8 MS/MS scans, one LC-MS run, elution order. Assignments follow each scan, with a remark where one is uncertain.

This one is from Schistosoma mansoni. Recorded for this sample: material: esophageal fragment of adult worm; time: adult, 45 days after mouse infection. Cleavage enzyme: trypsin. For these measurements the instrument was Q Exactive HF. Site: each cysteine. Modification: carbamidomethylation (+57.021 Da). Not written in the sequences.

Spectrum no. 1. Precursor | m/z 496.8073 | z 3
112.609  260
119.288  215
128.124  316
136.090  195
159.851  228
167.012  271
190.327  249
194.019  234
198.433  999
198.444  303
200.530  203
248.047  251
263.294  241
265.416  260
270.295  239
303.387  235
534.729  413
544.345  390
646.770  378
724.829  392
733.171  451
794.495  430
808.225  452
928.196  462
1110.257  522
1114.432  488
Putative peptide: unassigned

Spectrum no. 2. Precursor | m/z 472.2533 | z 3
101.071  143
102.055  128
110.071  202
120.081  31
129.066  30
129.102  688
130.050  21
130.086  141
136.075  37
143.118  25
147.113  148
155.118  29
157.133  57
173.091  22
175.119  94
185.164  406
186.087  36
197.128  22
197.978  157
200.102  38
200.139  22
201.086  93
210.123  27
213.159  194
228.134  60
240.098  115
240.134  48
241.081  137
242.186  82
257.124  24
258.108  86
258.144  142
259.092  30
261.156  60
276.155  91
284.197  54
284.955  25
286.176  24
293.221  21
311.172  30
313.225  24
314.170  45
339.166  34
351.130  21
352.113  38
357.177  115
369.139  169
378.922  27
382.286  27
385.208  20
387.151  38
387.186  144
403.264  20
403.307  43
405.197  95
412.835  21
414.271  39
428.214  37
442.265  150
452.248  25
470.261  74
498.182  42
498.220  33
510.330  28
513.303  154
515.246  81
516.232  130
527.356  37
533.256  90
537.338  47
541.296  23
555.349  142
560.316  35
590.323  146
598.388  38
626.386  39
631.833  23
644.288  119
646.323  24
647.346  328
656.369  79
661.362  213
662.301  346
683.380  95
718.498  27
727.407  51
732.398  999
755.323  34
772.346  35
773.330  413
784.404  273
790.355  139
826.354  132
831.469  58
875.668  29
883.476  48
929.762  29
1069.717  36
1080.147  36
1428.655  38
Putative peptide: KAANFVHSQAVSR
ID confidence: weak, 50%
Could also be: none close
Peak labels: [(175.119, "y1 +R"), (560.316, "y5"), (647.346, "y6 +S"), (784.404, "y7 +H"), (883.476, "y8 +V"), (200.139, "b2 +KA"), (101.071, "imm(Q)"), (110.071, "imm(H)"), (120.081, "imm(F)")]
Likely also present: LKAEIAQEQEEK (3+), giving y1 147.113, b2 242.186, y2 276.155, b3 313.225, y3 405.197, b4 442.265, y4 533.256, b5 555.349, b6 626.386, y5 662.301, y6 790.355

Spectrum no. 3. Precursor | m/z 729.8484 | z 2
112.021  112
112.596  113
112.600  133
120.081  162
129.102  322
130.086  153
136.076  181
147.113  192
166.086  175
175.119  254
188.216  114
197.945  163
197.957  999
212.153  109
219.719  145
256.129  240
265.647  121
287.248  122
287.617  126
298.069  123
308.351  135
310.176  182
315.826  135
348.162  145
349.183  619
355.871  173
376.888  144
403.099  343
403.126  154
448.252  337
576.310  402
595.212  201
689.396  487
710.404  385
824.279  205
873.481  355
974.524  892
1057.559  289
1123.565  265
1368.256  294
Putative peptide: SSVM(+15.99)TTM(+15.99)LQVSSR
ID confidence: strong, 85%
Could also be: none close
Matched intensity: 35%
Bond coverage: 5 of 12
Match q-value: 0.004
Peak labels: [(175.119, "y1 +R"), (349.183, "y3 +SS"), (448.252, "y4 +V"), (576.310, "y5 +Q"), (689.396, "y6 +L"), (873.481, "y8-CH4SO"), (974.524, "y9-CH4SO"), (256.129, "b3-H2O")]

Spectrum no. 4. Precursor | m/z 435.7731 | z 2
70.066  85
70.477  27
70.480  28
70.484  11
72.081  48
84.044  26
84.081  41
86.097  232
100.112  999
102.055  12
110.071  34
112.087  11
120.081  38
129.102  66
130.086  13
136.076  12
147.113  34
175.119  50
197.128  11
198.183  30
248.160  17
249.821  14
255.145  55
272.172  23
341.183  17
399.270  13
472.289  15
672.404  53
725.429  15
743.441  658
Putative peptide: SLATILPR
ID confidence: very weak, 20%
Could also be: TIIAPTVR (very weak, 5%)
The fragments do not clearly separate these candidates.
Peak labels for the first candidate: [(175.119, "y1 +R"), (272.172, "y2 +P"), (255.145, "y2-NH3"), (70.066, "imm(P)"), (86.097, "imm(L/I)"), (112.087, "imm(R-NH3)")]

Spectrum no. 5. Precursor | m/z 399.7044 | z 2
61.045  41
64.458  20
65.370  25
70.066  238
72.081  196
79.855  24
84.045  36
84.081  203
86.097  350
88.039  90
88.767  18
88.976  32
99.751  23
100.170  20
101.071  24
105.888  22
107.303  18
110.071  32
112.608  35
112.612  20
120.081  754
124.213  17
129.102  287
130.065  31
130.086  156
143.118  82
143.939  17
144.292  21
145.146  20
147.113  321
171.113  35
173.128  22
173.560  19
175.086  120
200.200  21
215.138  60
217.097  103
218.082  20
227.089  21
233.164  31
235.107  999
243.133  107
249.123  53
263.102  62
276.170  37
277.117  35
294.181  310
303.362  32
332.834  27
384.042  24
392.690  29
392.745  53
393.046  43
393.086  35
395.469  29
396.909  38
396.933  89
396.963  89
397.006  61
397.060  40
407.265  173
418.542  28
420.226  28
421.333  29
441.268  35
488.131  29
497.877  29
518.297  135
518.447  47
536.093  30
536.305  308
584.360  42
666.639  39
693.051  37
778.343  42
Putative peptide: no peptide assigned

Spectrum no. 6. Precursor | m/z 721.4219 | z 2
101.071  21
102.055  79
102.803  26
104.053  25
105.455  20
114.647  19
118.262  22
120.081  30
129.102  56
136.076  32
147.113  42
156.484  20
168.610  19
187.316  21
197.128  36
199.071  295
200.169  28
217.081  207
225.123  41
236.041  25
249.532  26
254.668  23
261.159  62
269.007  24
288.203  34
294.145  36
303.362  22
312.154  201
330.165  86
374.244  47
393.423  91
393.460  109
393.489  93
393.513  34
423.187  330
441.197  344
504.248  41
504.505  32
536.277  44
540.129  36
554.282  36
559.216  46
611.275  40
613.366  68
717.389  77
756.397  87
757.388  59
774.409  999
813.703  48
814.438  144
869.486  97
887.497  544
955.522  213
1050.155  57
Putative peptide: unknown

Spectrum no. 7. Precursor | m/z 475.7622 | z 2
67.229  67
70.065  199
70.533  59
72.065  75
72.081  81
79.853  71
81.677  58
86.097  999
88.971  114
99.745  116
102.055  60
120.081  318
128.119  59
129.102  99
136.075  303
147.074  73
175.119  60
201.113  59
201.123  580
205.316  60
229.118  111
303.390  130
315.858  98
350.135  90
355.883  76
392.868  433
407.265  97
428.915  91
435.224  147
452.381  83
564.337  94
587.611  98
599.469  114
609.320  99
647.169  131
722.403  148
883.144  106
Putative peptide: DLLSDFIK
ID confidence: weak, 40%
Could also be: none close
Peak labels: [(407.265, "y3 +FIK"), (609.320, "y5 +SD"), (722.403, "y6 +L"), (229.118, "b2 +DL"), (129.102, "y1-H2O"), (201.123, "a2"), (350.135, "SDF internal"), (86.097, "imm(L/I)"), (120.081, "imm(F)")]

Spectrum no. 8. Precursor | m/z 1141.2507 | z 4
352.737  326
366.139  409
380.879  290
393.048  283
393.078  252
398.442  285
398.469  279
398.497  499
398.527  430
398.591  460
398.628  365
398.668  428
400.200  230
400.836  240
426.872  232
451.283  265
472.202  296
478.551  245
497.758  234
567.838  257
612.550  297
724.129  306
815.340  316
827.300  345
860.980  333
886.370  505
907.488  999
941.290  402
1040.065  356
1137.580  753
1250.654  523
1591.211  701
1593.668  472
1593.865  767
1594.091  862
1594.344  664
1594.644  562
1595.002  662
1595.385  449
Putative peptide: unknown